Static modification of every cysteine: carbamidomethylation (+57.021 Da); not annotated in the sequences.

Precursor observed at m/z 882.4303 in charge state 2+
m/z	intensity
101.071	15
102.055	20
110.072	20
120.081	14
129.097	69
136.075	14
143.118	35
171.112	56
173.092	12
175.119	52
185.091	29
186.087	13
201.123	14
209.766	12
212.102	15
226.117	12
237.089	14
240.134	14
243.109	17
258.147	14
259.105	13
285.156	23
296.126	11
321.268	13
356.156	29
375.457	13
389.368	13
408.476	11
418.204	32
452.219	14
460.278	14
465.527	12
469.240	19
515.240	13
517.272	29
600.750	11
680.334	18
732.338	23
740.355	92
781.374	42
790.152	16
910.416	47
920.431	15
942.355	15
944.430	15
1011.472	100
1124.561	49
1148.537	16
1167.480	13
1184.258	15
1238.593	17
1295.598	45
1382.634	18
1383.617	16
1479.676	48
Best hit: VANPSGNLTETYVQDR
Match probability: 99%
Monoisotopic mass: 1762.8486 Da
Precursor error: -1.4 ppm
Bond coverage: 12 of 15
Protein: Filamin-A (FLNA, P21333)
Location: 1297-1312
Observed mass: 1762.846 Da
Explained peaks:
101.071 imm. Q
102.055 imm. E
136.075 imm. Y
143.118 a2
171.112 b2
175.119 y1
185.091 internal PS
186.087 internal AN
212.102 internal NP
259.105 internal SGN
285.156 b3
356.156 internal NPSG
418.204 y3
469.240 b5
517.272 y4
680.334 y5
740.355 y13++
781.374 y6
910.416 y7
1011.472 y8
1124.561 y9
1238.593 y10

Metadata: The analysed material came from Homo sapiens. Recorded for this sample: strain: U2OS; material: cells; genotype: stable expression of 3xFlag-tagged C3orf33; treatment: anti-Flag affinity purification; medium: DMEM high glucose with 10% FBS; extract: anti-Flag bead eluate (3xFlag peptide competition). Digestion: trypsin. Mass spectrometer used: Q Exactive.